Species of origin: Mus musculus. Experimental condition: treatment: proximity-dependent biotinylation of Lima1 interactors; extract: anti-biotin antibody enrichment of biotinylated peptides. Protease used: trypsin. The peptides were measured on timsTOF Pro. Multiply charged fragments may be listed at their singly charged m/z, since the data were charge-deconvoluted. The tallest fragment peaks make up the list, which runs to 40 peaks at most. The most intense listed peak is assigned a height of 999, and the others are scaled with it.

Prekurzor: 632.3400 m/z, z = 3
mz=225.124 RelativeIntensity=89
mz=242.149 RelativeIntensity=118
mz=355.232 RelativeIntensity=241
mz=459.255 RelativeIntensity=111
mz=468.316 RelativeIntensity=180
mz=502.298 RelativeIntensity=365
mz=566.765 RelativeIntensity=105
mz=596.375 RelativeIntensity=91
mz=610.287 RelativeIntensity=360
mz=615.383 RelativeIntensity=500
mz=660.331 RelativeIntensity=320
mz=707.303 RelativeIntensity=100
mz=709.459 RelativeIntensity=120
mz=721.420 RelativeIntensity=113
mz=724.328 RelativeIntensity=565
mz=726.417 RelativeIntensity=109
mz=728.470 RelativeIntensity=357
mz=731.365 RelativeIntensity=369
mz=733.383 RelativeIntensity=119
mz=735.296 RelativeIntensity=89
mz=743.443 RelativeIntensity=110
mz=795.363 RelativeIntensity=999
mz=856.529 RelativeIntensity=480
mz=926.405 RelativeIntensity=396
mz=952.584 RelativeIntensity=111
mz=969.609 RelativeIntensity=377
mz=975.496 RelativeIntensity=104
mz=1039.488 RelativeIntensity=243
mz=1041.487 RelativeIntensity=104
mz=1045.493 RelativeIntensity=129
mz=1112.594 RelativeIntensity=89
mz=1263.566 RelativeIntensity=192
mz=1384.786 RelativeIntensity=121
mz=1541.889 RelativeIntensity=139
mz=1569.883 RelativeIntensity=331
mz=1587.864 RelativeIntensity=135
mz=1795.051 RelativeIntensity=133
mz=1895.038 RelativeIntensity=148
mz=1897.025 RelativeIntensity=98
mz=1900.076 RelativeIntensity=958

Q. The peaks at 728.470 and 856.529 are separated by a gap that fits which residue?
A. Gap: 128.059 | Match: glutamine (Q) | Residue mass: 128.059

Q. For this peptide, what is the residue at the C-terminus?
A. Residue: lysine (K).

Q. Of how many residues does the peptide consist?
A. The peptide is 16 residues long.

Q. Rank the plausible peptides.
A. {"FLIQILQLMANSTQM[Oxidation]K": 0.99}

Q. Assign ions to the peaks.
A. int IQ = 242.149 | int LIQ = 355.232 | y4-CH4SO = 459.255 | int LIQI = 468.316 | b4 = 502.298 | y5 = 610.287 | b5 = 615.383 | y6-CH4SO = 660.331 | y6-NH3 = 707.303 | y6 = 724.328 | b6 = 728.470 | y7-CH4SO = 731.365 | y7 = 795.363 | b7 = 856.529 | y8 = 926.405 | b8-NH3 = 952.584 | b8 = 969.609 | y9-CH4SO = 975.496 | y9 = 1039.488

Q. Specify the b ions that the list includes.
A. b4, b5, b6, b7 and b8.

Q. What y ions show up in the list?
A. y5, y6, y7, y8 and y9.

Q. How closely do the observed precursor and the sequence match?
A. The calculated m/z is 632.3425, so the error is -3.9 ppm.

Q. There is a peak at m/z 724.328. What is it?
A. Identity of m/z 724.328: y6 - the last 6 residues (NSTQMK), charge 1+.